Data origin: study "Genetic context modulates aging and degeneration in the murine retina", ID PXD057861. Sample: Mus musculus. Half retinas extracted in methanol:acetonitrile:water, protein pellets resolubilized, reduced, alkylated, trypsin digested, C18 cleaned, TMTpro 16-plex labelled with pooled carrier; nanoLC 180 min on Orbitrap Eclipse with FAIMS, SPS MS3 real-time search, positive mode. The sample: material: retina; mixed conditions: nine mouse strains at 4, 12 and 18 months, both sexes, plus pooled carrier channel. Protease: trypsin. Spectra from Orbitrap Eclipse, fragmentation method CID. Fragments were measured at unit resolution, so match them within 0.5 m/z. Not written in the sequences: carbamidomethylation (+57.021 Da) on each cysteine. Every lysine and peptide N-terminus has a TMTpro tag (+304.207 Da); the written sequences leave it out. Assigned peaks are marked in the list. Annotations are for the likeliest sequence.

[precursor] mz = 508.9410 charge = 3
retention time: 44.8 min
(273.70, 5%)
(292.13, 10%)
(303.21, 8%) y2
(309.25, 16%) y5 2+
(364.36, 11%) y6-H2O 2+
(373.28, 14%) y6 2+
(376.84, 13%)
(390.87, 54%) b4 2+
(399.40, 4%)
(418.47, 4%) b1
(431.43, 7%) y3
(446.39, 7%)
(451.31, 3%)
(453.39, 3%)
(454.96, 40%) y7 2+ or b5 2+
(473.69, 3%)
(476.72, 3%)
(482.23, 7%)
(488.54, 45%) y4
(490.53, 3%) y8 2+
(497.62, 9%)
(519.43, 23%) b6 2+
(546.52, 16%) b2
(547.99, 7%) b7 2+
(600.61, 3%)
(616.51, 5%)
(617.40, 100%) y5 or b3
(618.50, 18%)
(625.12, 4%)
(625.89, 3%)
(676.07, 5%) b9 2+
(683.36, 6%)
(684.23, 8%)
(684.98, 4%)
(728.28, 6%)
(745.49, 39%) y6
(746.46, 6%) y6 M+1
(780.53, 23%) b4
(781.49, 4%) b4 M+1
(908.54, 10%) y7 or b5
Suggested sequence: LQAYQEGQQR
Estimated confidence: very high
Close rivals: none close
PTMs: only the fixed ones
Formula: C59[13C]7H106N18[15N]2O21
Theoretical neutral mass: 1523.8017 Da
Precursor mass error: -0.3 ppm
Matched intensity: 78%
Backbone bonds with an ion: 8 of 9
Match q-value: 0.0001
Precursor neutral mass: 1523.801 Da